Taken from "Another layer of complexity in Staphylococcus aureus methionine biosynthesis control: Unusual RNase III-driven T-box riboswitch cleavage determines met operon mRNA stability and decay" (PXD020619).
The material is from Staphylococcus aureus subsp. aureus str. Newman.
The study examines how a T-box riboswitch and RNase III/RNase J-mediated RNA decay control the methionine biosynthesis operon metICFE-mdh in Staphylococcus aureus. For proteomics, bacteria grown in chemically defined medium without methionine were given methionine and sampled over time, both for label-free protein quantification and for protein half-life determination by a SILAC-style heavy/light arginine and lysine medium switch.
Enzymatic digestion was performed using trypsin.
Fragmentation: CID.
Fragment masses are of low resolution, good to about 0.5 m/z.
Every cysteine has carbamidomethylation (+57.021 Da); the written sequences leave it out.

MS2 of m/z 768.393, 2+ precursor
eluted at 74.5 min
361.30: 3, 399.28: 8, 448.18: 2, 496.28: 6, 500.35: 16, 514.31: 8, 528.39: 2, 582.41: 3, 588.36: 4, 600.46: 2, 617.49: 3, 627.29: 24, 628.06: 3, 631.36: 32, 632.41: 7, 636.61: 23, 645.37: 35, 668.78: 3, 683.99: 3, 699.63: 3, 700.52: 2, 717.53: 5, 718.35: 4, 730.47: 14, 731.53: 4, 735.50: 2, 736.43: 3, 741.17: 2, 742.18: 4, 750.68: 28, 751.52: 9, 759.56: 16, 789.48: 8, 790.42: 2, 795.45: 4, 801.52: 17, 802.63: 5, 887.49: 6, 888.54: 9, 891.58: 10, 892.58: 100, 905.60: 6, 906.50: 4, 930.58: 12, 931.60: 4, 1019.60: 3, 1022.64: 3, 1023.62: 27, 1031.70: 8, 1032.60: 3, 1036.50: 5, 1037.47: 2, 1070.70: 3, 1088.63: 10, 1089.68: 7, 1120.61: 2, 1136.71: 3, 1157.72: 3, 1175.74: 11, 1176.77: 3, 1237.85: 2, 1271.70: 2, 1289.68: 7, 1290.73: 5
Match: FVNSGTEAVMTTIR(+10.01), 99%
Molecular formula: C59[13C]6H108N14[15N]4O22S
Matched intensity: 53%
Cleavages seen: 10 of 13
Species: Staphylococcus aureus
Measured neutral mass: 1534.771 Da
Order not fixed by the main ion series: F1-V2, T12-R14
Peaks accounted for:
361.30: 3 b3, 399.28: 8 y3, 448.18: 2 ?, 496.28: 6 ?, 500.35: 16 y4, 514.31: 8 ?, 528.39: 2 ?, 582.41: 3 ?, 588.36: 4 ?, 600.46: 2 ?, 617.49: 3 ?, 627.29: 24 ?, 628.06: 3 ?, 631.36: 32 y5, 632.41: 7 y5 M+1, 636.61: 23 y12-H2O^2, 645.37: 35 y12^2, 668.78: 3 ?, 683.99: 3 ?, 699.63: 3 ?, 700.52: 2 ?, 717.53: 5 ?, 718.35: 4 ?, 730.47: 14 y6, 731.53: 4 y6 M+1, 735.50: 2 b7, 736.43: 3 ?, 741.17: 2 ?, 742.18: 4 ?, 750.68: 28 ?, 751.52: 9 ?, 759.56: 16 parent-H2O^2, 789.48: 8 b8-NH3, 790.42: 2 b8-NH3 M+1, 795.45: 4 ?, 801.52: 17 y7, 802.63: 5 y7 M+1, 887.49: 6 b9-H2O, 888.54: 9 b9-NH3, 891.58: 10 ?, 892.58: 100 ?, 905.60: 6 b9, 906.50: 4 b9 M+1, 930.58: 12 y8, 931.60: 4 y8 M+1, 1019.60: 3 b10-NH3, 1022.64: 3 ?, 1023.62: 27 ?, 1031.70: 8 y9, 1032.60: 3 y9 M+1, 1036.50: 5 b10, 1037.47: 2 b10 M+1, 1070.70: 3 y10-H2O, 1088.63: 10 y10, 1089.68: 7 y10 M+1, 1120.61: 2 b11-NH3, 1136.71: 3 ?, 1157.72: 3 y11-H2O, 1175.74: 11 y11, 1176.77: 3 y11 M+1, 1237.85: 2 ?, 1271.70: 2 y12-H2O, 1289.68: 7 y12, 1290.73: 5 y12 M+1